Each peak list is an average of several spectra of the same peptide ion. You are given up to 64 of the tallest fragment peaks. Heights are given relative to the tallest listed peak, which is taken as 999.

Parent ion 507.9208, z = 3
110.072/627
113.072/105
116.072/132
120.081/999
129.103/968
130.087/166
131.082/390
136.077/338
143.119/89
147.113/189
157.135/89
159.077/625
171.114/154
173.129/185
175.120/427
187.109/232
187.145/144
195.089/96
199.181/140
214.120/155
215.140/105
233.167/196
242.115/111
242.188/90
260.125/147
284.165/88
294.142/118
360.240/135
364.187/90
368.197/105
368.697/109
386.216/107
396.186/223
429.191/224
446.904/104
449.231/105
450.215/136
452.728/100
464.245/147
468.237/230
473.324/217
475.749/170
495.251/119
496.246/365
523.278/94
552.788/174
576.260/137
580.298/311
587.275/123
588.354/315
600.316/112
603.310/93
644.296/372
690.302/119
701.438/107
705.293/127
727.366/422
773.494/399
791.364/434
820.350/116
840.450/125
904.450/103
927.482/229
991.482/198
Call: TGTGTLSIFGHQM[Oxidation]R
Confidence: secure
Next best: n/a
Molecular formula: C64H104N20O21S; Calculated mass: 1520.7406 Da; Share of listed intensity explained: 55%; Species: Escherichia coli; Stretches of unproven order: T1-G2, Q12-M13
Fragment matches: imm. H 110.072 | imm. F 120.081 | a2 131.082 | b2 159.077 | y1 175.120 | internal TL-CO 187.145 | internal GH 195.089 | internal TL 215.140 | b3-H2O 242.115 | b3 260.125 | y4²⁺ 294.142 | y6-CH4SO²⁺ 364.187 | y3-CH4SO 386.216 | y6²⁺ 396.186 | y3 450.215 | y7²⁺ 452.728 | y8-CH4SO²⁺ 464.245 | y8²⁺ 496.246 | y4-CH4SO 523.278 | y9²⁺ 552.788 | y5-CH4SO 580.298 | y4 587.275 | y10²⁺ 603.310 | y5 644.296 | y6-CH4SO 727.366 | y6 791.364 | y7-CH4SO 840.450 | y7 904.450 | y8-CH4SO 927.482 | y8 991.482

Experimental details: The sample is from Escherichia coli. The fragments were produced by HCD.